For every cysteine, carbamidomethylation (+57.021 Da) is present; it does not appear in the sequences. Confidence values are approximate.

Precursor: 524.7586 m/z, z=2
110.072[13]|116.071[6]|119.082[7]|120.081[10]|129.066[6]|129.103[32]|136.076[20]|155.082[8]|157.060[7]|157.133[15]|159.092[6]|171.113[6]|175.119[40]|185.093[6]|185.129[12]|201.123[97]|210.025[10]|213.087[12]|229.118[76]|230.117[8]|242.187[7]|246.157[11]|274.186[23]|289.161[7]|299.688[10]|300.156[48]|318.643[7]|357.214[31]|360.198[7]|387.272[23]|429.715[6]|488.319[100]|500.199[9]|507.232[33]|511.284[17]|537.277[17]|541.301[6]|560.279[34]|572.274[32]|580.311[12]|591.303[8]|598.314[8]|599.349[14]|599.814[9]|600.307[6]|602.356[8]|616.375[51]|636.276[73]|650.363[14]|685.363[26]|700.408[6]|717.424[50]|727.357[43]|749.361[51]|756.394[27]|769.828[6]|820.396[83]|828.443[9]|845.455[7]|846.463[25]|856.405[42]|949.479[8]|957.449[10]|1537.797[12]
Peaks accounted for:
m/z 175.119: y1 +R
m/z 289.161: y2 +N
m/z 360.198: y3 +A
m/z 507.232: y4 +M[Oxidation]
m/z 636.276: y5 +E
m/z 318.643: y5++
m/z 749.361: y6 +L
m/z 820.396: y7 +A
m/z 229.118: b2 +DL
m/z 300.156: b3 +A
m/z 572.274: y5-CH4SO
m/z 685.363: y6-CH4SO
m/z 756.394: y7-CH4SO
m/z 201.123: a2
Best candidate: DLALEM[Oxidation]ANR - 99%
Chemical formula: C42H73N13O16S
Theoretical neutral mass: 1047.5019 Da
Error: +0.7 ppm
Matched intensity: 42%
Bonds covered: 7 of 8
Measured neutral mass: 1047.503 Da

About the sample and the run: Protease: trypsin. The peptides were measured on Q Exactive Plus.